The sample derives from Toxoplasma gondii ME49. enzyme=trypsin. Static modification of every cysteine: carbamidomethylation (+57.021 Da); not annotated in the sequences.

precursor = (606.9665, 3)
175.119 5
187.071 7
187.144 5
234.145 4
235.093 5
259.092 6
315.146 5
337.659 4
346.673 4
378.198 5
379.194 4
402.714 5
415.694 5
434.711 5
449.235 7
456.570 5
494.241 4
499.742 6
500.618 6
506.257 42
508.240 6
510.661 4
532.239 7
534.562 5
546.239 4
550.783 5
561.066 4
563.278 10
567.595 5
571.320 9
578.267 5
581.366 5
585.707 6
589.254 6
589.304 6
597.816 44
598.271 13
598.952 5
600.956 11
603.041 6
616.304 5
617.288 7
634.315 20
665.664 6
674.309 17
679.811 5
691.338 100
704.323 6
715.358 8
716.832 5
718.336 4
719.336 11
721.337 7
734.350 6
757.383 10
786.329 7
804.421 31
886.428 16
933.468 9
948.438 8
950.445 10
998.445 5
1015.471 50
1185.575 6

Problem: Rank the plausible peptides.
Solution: TKGGVQGEEELGQGAGSSK - 99%

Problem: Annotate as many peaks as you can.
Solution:
187.071,internal GE
234.145,y2
259.092,internal EE
337.659,y8-NH3²⁺
378.198,y4
379.194,b8²⁺
402.714,y9²⁺
434.711,b9-H2O²⁺
449.235,y5
506.257,y6
508.240,b10²⁺
571.320,b6
616.304,y7-H2O
617.288,y7-NH3
634.315,y7
674.309,y8-NH3
679.811,y14-H2O²⁺
691.338,y8
757.383,b8
804.421,y9
886.428,b9
933.468,y10
998.445,b10-NH3
1015.471,b10
1185.575,b12

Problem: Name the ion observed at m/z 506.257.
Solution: The identity of the m/z 506.257 peak is y6: the last 6 residues (GAGSSK), charge 1+.